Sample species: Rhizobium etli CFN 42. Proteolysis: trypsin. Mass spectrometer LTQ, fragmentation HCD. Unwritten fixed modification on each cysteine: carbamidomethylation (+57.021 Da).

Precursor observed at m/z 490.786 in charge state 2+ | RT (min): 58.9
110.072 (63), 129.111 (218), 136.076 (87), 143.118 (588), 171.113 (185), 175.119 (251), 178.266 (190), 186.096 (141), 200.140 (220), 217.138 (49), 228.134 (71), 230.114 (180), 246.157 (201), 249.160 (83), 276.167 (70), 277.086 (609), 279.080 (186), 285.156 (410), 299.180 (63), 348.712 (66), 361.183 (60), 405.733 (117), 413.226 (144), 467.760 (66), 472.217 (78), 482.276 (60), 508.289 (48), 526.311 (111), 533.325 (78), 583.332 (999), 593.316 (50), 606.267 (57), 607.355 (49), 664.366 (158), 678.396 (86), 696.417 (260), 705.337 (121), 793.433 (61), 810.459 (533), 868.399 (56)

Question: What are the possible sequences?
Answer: GINIGLHTR, secure, 99%

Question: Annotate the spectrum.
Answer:
immonium H	110.072
a2	143.118
b2	171.113
y1	175.119
int(IN-CO)	200.140
int(IN)	228.134
y2	276.167
b3	285.156
y6++	348.712
y7++	405.733
y3	413.226
prec-NH3++	482.276
y4	526.311
y5	583.332
y6	696.417
y7-NH3	793.433
y7	810.459

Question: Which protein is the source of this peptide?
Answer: Protocatechuate 3,4-dioxygenase alpha chain protein (pcaG, Q2K049), residues 141 to 149.

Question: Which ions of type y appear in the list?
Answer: y1, y2, y3, y4, y5, y6 and y7.